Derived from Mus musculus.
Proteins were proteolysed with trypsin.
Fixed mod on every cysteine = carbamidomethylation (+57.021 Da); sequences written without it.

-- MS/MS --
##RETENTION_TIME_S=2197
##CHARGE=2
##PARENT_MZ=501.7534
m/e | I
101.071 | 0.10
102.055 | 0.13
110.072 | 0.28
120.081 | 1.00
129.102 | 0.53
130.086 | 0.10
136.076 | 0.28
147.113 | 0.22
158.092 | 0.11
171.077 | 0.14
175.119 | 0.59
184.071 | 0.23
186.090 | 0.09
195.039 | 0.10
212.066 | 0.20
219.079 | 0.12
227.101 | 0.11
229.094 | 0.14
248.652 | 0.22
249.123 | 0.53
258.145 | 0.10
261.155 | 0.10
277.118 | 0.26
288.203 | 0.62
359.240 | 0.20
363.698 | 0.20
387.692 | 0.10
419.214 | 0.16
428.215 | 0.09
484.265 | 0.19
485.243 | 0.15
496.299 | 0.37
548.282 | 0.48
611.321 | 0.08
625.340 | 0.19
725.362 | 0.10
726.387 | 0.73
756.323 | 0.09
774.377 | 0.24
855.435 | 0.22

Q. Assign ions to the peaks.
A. {"120.08": "immonium F", "726.39": "y6", "288.20": "y2", "175.12": "y1", "249.12": "a2", "496.30": "y4", "110.07": "immonium H", "277.12": "b2", "248.65": "y4++", "855.44": "y7", "359.24": "y3", "363.70": "y6++", "625.34": "y5", "419.21": "y7-H2O++", "102.06": "immonium E", "158.09": "y1-NH3", "428.22": "y7++"}

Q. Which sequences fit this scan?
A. {"FETEHALR": "99%"}

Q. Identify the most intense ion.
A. m/z 120.081: immonium F, the immonium ion of phenylalanine.

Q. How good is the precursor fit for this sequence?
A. The calculated value is m/z 501.7538, and the resulting error is -0.8 ppm.

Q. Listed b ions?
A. b2.